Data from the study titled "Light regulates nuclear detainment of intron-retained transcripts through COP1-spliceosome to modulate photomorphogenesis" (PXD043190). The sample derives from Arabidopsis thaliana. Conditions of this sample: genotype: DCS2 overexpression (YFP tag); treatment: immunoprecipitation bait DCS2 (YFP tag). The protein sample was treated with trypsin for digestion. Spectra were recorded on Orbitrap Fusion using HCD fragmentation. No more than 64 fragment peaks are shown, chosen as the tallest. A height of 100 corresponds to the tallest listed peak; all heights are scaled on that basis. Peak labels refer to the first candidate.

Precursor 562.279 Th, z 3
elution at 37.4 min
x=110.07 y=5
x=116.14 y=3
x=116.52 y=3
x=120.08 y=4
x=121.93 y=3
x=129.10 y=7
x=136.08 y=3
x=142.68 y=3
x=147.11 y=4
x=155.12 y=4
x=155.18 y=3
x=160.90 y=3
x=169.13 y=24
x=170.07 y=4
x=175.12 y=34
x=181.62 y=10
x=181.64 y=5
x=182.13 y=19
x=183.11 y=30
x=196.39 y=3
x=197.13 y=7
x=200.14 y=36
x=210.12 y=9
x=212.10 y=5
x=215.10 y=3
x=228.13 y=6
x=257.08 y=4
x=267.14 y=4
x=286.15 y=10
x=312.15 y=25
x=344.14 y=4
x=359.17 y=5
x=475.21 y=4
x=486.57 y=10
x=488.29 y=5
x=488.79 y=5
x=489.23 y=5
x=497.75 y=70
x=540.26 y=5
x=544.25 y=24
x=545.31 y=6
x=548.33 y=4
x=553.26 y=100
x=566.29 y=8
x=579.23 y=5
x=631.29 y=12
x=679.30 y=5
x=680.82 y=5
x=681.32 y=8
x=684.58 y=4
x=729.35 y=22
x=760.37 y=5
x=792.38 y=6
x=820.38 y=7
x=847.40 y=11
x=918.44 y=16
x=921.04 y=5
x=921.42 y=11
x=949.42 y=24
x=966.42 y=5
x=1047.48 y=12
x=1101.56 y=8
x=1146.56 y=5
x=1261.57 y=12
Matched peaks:
| m/z | ion |
|---|---|
| 147.11 | y1 +K |
| 566.29 | y4 +YQQ |
| 760.37 | y6 +GH |
| 847.40 | y7 +S |
| 918.44 | y8 +A |
| 1047.48 | y9 +E |
| 1146.56 | y10 +V |
| 1261.57 | y11 +D |
| 631.29 | y11²⁺ |
| 680.82 | y12²⁺ +V |
| 729.35 | y13²⁺ +P |
| 486.57 | y13³⁺ |
| 228.13 | b2 +QV |
| 129.10 | y1-H2O |
| 210.12 | b2-H2O |
| 200.14 | a2 |
| 312.15 | internal PVD |
| 344.14 | internal DVE |
| 110.07 | H immonium |
| 136.08 | Y immonium |
Match: QVPVDVEASGHYQQK (99%)
PTMs: none
Theoretical neutral mass: 1683.8216 Da
Cleavages seen: 10 of 14
Observed mass: 1683.815 Da
Termini: one end was not made by the enzyme
Stretches of unproven order: Q1-V2, G10-H11, Y12-Q14